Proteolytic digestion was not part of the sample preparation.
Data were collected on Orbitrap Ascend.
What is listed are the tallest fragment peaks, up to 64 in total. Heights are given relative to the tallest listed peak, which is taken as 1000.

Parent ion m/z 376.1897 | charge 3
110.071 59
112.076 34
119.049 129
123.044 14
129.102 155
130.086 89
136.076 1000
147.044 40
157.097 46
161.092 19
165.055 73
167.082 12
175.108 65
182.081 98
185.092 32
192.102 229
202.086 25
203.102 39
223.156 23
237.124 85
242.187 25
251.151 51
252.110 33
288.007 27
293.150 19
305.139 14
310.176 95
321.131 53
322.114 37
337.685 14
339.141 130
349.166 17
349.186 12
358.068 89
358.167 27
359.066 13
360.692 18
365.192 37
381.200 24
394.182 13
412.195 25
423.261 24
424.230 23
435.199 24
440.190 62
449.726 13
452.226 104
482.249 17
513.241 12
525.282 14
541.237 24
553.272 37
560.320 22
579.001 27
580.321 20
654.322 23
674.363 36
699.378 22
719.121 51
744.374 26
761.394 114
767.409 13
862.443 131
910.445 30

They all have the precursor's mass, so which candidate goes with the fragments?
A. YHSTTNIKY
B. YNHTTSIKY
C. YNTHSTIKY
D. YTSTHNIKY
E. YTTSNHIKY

Final answer: E, YTTSNHIKY. How many b and y ions does each candidate match? 4 for A, 4 for B, 4 for C, 7 for D and 10 for E.

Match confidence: 99%
Assigned peaks: 110.071 [imm H]; 136.076 [imm Y]; 175.108 [TT-CO internal]; 182.081 [y1]; 185.092 [TT-H2O internal]; 203.102 [TT internal]; 223.156 [HI-CO internal]; 237.124 [a2]; 242.187 [IK internal]; 251.151 [HI internal]; 252.110 [NH internal]; 293.150 [y2-NH3]; 310.176 [y2]; 321.131 [SNH-H2O internal]; 337.685 [y5++]; 339.141 [SNH internal]; 365.192 [NHI internal]; 381.200 [y6++]; 423.261 [y3]; 440.190 [TSNH internal]; 452.226 [SNHI internal]; 482.249 [y8++]; 560.320 [y4]; 674.363 [y5]; 744.374 [y6-NH3]; 761.394 [y6]; 862.443 [y7]